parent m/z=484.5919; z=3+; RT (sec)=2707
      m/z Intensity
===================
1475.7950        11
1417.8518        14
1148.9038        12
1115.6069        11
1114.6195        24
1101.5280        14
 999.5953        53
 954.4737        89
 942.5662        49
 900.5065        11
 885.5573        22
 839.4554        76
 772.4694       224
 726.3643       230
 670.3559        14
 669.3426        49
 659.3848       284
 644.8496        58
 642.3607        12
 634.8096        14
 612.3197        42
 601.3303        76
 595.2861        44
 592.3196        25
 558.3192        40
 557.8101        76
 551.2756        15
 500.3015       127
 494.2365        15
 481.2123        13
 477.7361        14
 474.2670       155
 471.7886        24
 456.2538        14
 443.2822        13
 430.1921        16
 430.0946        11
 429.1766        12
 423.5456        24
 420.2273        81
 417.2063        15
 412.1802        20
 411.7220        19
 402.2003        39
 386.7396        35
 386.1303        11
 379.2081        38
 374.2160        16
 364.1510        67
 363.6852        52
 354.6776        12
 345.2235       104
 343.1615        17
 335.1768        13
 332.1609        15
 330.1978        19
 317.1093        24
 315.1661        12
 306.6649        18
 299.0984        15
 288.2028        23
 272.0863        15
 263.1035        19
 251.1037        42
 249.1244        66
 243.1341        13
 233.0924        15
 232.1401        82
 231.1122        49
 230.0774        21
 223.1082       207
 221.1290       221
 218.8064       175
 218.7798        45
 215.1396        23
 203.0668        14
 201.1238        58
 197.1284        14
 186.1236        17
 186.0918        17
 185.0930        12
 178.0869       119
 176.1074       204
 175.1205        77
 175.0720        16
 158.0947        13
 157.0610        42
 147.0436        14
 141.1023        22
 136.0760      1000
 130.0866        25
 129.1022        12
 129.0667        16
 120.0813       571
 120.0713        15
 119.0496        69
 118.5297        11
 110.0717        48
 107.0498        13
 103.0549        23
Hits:
* YSSDGGLIK[Carbamidomethyl]EIGR (prob. 0.90)
Chemical formula: C62H102N18O22 | Precursor error: +8.4 ppm | Bonds covered: 12 of 12 | Protein: AT02348p (UQCR-C2, Q9VV75) | Protein positions: 372-384 | Organism: Drosophila melanogaster | Residues the ladder does not order: none
Peaks accounted for: [(175.1205, "y1"), (232.1401, "y2"), (345.2235, "y3"), (474.2670, "y4"), (659.3848, "y5"), (330.1978, "y5(2+)"), (772.4694, "y6"), (386.7396, "y6(2+)"), (885.5573, "y7"), (443.2822, "y7(2+)"), (942.5662, "y8"), (471.7886, "y8(2+)"), (999.5953, "y9"), (500.3015, "y9(2+)"), (1114.6195, "y10"), (557.8101, "y10(2+)"), (601.3303, "y11(2+)"), (644.8496, "y12(2+)"), (251.1037, "b2"), (158.0947, "y1-NH3"), (456.2538, "y4-H2O"), (642.3607, "y5-NH3"), (592.3196, "y11-H2O(2+)"), (233.0924, "b2-H2O"), (223.1082, "a2"), (157.0610, "int SS-H2O"), (175.0720, "int SS"), (203.0668, "int SD"), (215.1396, "int EI-CO"), (230.0774, "int DGG"), (243.1341, "int EI"), (315.1661, "int K[Carbamidomethyl]E"), (317.1093, "int SDGG"), (343.1615, "int DGGL"), (136.0760, "imm Y")]

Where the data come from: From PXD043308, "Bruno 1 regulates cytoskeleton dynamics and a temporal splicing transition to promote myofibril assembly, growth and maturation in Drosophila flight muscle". The origin of the sample is Drosophila melanogaster. Conditions of this sample: material: flight muscle. Proteolysis was carried out with trypsin. Instrument: Q Exactive HF; fragmentation: HCD.